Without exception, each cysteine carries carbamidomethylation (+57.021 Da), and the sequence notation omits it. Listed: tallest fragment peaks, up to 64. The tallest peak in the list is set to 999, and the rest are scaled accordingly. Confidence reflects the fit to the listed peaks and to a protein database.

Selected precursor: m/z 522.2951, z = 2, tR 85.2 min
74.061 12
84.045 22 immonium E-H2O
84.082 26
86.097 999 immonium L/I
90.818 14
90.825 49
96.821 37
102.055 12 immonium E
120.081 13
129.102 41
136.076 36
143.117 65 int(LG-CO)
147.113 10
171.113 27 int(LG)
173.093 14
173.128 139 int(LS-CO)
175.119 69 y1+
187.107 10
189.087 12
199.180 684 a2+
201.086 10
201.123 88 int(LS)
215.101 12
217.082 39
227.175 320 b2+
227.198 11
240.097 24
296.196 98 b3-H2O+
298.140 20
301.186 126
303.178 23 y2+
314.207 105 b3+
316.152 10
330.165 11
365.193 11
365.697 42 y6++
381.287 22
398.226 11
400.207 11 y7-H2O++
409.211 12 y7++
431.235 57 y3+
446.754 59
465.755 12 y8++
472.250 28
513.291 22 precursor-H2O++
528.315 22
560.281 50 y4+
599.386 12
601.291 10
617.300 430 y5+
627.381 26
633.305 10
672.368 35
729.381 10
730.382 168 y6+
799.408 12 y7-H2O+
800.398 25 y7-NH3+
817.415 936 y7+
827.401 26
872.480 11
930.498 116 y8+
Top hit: ILSLGEQQR
How sure: almost certain, 99%
Mass error: -1.4 ppm
Cleavages seen: 8 of 8

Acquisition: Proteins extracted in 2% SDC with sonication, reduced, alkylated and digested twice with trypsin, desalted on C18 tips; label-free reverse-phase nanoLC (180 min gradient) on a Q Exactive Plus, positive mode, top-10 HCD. Recorded for this sample: organism: Synechococcus; treatment: uninfected. The protease used was trypsin. Fragmentation was carried out by HCD.